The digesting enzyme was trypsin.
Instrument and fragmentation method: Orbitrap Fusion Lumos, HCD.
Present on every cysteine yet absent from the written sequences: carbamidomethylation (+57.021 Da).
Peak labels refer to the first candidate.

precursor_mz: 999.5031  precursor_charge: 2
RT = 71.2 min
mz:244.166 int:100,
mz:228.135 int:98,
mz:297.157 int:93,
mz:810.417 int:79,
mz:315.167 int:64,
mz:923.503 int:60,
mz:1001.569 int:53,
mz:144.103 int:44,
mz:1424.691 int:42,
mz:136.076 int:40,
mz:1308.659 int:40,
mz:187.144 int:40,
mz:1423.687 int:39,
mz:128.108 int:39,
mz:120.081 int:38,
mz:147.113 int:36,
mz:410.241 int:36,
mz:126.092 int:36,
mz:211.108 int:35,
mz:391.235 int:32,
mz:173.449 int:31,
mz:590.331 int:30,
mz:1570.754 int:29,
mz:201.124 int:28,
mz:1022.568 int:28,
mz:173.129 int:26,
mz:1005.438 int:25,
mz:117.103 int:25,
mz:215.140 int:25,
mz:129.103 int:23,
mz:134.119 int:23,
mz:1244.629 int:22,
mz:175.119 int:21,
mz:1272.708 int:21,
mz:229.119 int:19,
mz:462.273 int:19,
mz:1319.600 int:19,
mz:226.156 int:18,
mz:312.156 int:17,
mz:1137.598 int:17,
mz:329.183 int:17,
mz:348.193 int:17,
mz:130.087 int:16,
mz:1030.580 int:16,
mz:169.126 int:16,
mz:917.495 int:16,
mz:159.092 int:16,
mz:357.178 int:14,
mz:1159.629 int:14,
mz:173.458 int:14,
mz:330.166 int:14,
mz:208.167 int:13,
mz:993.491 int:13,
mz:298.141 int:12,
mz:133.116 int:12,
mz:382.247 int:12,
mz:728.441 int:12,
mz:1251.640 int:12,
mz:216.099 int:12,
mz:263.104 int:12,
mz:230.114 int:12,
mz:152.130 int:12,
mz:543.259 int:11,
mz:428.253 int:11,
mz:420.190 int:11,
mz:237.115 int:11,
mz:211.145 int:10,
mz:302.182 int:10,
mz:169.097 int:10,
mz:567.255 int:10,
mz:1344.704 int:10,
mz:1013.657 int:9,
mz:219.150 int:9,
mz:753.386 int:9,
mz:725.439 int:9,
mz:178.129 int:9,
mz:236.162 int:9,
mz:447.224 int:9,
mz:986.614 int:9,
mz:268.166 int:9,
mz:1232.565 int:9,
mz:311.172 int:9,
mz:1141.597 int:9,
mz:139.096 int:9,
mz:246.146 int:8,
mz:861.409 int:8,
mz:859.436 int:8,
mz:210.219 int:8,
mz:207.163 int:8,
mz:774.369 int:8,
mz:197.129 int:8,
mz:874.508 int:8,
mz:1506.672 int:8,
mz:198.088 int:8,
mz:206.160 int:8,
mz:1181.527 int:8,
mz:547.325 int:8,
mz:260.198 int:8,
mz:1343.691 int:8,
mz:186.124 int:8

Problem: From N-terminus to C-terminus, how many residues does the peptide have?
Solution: The peptide has 18 residues.

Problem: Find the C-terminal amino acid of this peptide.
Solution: K, lysine.

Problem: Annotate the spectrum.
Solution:
- imm. F, 120.081
- y1-H2O, 129.103
- y1-NH3, 130.087
- imm. Y, 136.076
- y1, 147.113
- int. SL-CO, 173.129
- int. QS-H2O, 198.088
- int. SL, 201.124
- b2-NH3, 211.108
- int. QS, 216.099
- y2-H2O, 226.156
- b2, 228.135
- y2, 244.166
- int. FD, 263.104
- b3-H2O, 297.157
- b3-NH3, 298.141
- int. QSL-H2O, 311.172
- b3, 315.167
- int. QSL, 329.183
- int. SLF, 348.193
- y3, 391.235
- b4-H2O, 410.241
- int. GYQA, 420.190
- b4, 428.253
- y4, 462.273
- y5, 590.331
- y7, 810.417
- b8, 861.409
- y8, 923.503
- y9, 1022.568
- y10, 1137.598
- y11, 1251.640
- y12, 1308.659
- y13, 1423.687
- y13 isotope, 1424.691
- y14, 1570.754

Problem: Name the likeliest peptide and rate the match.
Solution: VQSLFDGNDVIGYQAFPK
How sure: 99%